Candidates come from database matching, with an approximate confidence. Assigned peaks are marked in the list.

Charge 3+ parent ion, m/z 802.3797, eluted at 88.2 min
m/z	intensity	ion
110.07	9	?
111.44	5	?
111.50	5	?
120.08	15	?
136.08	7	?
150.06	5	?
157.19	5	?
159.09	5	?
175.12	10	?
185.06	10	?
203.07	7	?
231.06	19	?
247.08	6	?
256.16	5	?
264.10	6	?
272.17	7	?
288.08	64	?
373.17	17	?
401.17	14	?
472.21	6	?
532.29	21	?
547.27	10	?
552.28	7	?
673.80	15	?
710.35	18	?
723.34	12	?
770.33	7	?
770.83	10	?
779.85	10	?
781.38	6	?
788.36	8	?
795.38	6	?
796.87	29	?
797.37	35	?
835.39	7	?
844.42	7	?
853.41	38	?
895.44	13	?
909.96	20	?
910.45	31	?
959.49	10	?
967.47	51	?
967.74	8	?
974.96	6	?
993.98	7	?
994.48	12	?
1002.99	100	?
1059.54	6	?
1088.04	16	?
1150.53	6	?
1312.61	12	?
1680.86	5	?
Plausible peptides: unidentified
Precursor neutral mass: 2404.117 Da

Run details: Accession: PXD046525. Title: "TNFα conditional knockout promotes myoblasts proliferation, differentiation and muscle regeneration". This sample is of Mus musculus origin. Experimental condition: material: primary myoblasts; genotype: floxed control (Tnf flox); time: 2 days differentiation; extract: cytoplasmic protein fraction. Peptides were produced with trypsin as the protease. The fragmentation method was HCD, and the measurements were made on Orbitrap Exploris 480.